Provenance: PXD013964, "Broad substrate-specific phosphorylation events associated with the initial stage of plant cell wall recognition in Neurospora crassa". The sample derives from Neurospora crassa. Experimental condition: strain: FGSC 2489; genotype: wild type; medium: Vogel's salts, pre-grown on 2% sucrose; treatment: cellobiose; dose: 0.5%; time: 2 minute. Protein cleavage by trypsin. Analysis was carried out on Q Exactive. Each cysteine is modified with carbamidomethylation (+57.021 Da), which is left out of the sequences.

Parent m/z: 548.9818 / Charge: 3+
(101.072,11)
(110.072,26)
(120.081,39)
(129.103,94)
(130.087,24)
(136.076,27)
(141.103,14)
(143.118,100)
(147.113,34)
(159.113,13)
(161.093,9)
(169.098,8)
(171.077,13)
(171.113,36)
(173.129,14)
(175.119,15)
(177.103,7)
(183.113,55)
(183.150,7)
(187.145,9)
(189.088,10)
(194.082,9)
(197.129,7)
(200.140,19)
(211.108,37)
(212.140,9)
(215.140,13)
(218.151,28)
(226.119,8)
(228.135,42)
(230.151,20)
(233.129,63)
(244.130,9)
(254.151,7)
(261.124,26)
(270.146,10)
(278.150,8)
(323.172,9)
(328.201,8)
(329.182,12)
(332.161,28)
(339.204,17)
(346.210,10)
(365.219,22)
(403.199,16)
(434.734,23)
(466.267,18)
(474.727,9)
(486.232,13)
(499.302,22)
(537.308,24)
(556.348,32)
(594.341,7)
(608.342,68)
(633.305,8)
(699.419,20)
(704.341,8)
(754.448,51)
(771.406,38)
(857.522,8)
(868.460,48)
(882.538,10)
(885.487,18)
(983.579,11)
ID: GLTSVGFTKPTPIQAK
Conf.: high, 99%
Precursor mass error: -0.7 ppm; Backbone bonds with an ion: 10 of 15; Protein match: ATP-dependent RNA helicase drs1 (drh-11, P0C2N8); Residues: 307-322; Residues the ladder does not order: G1-L2, T3-V5, G6-F7, P10-T11
Matched peaks: immonium Q = 101.072, immonium F = 120.081, y1-H2O = 129.103, y1-NH3 = 130.087, a2 = 143.118, y1 = 147.113, b2 = 171.113, y2-H2O = 200.140, y2 = 218.151, internal SVG-H2O = 226.119, y4++ = 230.151, internal SVG = 244.130, b3-H2O = 254.151, y3-H2O = 328.201, y3-NH3 = 329.182, internal PIQ = 339.204, y3 = 346.210, internal PTPIQ = 537.308, y5 = 556.348, y11++ = 594.341, internal PTPIQA = 608.342, y7 = 754.448, y8 = 882.538, y9 = 983.579